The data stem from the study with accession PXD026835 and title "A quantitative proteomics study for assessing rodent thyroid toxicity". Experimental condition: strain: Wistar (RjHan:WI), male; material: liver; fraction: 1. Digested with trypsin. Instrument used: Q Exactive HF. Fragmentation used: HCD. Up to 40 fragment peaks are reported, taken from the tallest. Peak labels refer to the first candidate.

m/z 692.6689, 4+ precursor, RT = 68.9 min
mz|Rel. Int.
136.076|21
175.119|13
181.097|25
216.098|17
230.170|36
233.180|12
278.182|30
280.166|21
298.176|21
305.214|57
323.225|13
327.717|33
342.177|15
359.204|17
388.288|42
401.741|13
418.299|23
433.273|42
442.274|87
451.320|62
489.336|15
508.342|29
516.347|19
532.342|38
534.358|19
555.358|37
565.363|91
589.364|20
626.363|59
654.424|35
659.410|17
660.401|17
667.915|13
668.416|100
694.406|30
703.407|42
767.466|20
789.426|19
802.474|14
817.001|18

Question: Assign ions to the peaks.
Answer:
mz,ion
451.320,y1 +K[TMTpro]
508.342,y2 +G
565.363,y3 +G
694.406,y4 +E
433.273,b1 +[TMTpro]-Q
532.342,b2 +V
589.364,b3 +G
703.407,b4 +N
802.474,b5 +V
668.416,b7 2+ +TK[TMTpro]
767.466,b9 2+ +PT
817.001,b10 2+ +V
659.410,b7-H2O 2+
216.098,SQ internal
280.166,PTV-H2O internal
298.176,PTV internal
516.347,TK[TMTpro]-H2O internal
534.358,TK[TMTpro] internal
305.214,whole tag

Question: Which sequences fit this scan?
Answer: [TMTpro]-QVGNVTK[TMTpro]PTVIISQEGGK[TMTpro] (99%)

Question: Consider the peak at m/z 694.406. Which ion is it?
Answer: That peak, m/z 694.406, is y4: the last 4 residues (EGGK), charge 1+.

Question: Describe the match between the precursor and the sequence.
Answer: The calculated m/z equals 692.6679; accordingly, the error equals +1.4 ppm.

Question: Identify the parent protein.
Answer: Fatty acid-binding protein, brain (Fabp7, P55051), residues 32 to 49.

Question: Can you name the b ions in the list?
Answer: b1, b2, b3, b4, b5, b7, b9 and b10.